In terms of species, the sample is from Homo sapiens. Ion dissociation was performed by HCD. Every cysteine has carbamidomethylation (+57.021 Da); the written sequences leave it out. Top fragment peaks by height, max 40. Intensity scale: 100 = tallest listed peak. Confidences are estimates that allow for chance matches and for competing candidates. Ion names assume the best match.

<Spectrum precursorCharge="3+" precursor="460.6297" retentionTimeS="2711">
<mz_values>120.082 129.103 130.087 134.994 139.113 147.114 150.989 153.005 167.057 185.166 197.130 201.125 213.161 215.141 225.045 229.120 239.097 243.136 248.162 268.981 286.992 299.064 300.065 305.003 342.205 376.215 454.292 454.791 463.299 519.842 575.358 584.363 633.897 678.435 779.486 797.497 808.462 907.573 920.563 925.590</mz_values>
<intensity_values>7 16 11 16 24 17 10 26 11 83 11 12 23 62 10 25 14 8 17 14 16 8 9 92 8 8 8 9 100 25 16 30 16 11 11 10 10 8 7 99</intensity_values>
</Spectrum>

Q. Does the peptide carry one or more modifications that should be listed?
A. Nope.

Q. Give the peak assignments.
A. 147.11 [y1+ +K]; 248.16 [y2+ +T]; 925.59 [y8+]; 463.30 [y8++]; 519.84 [y9++ +I]; 584.36 [y10++ +E]; 633.90 [y11++ +V]; 213.16 [b2+ +LV]; 342.21 [b3+ +E]; 129.10 [y1-H2O+]; 130.09 [y1-NH3+]; 907.57 [y8-H2O+]; 454.29 [y8-H2O++]; 575.36 [y10-H2O++]; 185.17 [a2+]; 197.13 [int LT-H2O]; 201.13 [int VE-CO]; 215.14 [int LT]; 229.12 [int VE]; 243.14 [int EI]; 678.44 [int PTRPLL]

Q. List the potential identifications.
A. LVEIPTRPLLTK - high, 99%

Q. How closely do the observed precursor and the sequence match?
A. The computed m/z is 460.6255; the error is therefore +9.0 ppm.

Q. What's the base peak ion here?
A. The m/z 463.299 peak is y8++, meaning the last 8 residues (PTRPLLTK), charge 2+.